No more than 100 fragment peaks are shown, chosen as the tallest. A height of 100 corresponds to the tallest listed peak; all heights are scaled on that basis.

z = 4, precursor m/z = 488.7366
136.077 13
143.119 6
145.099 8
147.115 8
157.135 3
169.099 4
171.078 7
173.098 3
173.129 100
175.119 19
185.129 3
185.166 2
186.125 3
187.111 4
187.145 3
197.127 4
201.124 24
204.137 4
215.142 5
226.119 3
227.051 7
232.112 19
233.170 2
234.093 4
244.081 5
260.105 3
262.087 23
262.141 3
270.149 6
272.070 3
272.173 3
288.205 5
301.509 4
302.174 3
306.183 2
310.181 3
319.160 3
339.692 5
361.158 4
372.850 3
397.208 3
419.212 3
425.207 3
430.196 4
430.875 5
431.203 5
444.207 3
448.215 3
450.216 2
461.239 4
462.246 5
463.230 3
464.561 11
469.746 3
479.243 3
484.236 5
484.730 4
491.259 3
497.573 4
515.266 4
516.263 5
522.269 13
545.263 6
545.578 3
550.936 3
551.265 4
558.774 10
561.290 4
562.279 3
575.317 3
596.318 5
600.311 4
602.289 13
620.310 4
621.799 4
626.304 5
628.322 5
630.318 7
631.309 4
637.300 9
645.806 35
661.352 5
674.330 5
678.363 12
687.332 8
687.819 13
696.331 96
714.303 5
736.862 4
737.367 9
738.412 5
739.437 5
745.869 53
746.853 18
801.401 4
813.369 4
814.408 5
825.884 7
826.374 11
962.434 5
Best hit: SLTC[Carbamidomethyl]VTSSHWDRPYSR (prob. 0.99)
Modifications: carbamidomethylation on C4 | Calculated monoisotopic mass: 1950.9006 Da | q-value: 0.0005 | Species: Homo sapiens | Observed mass: 1950.917 Da
Assignments: 136.077 is Imm-Y | 173.129 is a2 | 175.119 is y1 | 187.145 is int. LT-CO | 201.124 is b2 | 215.142 is int. LT | 232.112 is int. C[Carbamidomethyl]V-CO | 234.093 is int. TC[Carbamidomethyl]-CO | 260.105 is int. C[Carbamidomethyl]V | 262.087 is int. TC[Carbamidomethyl] | 302.174 is b3 | 339.692 is y5²⁺ | 361.158 is int. TC[Carbamidomethyl]V | 372.850 is y8³⁺ | 397.208 is y6²⁺ | 425.207 is y3 | 430.875 is y10³⁺ | 464.561 is y11³⁺ | 484.236 is p-H2O⁴⁺ | 497.573 is y12³⁺ | 522.269 is y4 | 558.774 is y8²⁺ | 602.289 is y9²⁺ | 637.300 is y10-NH3²⁺ | 645.806 is y10²⁺ | 661.352 is y5-NH3 | 678.363 is y5 | 687.332 is y11-H2O²⁺ | 687.819 is y11-NH3²⁺ | 696.331 is y11²⁺ | 736.862 is y12-H2O²⁺ | 745.869 is y12²⁺ | 825.884 is y13²⁺ | 962.434 is y7-NH3

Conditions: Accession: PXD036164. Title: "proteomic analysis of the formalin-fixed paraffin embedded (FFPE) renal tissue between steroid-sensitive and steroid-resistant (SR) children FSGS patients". Organism: Homo sapiens. FFPE sections deparaffinized (xylene, ethanol series), lysed/reduced/alkylated at 99°C, trypsin digested, C18 desalted; EASY-nLC 1200 C18 75 min gradient on Q Exactive HF-X, DDA, HCD. Conditions of this sample: material: kidney biopsy, formalin-fixed paraffin-embedded; clinical group: focal segmental glomerulosclerosis (children). Proteins were proteolysed with trypsin. Fragmented by HCD.